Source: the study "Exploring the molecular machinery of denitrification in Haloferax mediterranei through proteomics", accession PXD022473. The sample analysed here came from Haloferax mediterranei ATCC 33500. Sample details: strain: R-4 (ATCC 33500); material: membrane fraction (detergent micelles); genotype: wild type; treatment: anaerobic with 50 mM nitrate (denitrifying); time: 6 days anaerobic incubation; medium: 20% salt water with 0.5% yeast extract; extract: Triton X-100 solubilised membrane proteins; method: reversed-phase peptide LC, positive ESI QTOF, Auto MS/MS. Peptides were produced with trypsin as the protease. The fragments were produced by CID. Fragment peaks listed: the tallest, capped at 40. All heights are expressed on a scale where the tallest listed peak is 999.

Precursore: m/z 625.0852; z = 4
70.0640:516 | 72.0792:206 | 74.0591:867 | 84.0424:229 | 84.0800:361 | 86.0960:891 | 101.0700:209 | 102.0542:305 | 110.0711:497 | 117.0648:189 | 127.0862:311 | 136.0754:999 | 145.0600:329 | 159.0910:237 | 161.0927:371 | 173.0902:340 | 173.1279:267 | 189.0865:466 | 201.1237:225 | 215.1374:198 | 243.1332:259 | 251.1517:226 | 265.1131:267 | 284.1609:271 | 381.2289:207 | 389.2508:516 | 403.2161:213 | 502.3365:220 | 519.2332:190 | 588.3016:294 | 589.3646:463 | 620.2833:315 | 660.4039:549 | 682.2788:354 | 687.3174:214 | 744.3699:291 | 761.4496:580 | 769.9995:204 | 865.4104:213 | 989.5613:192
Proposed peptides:
- STLTQGLATEYTLEGK[Carbamyl]TASITLR	40%
Observed mass: 2496.312 Da
Fragment matches: 136.0754 imm Y; 86.0960 imm L/I; 74.0591 imm T; 761.4496 y7; 660.4039 y6; 389.2508 y3; 189.0865 b2; 589.3646 y5; 161.0927 a2; 173.0902 internal AT; 102.0542 imm E; 588.3016 b6; 284.1609 b3-H2O; 173.1279 internal SI-CO; 243.1332 internal LE; 201.1237 internal SI; 502.3365 y4; 403.2161 b4; 101.0700 imm Q; 381.2289 y7++; 215.1374 internal TL; 989.5613 y9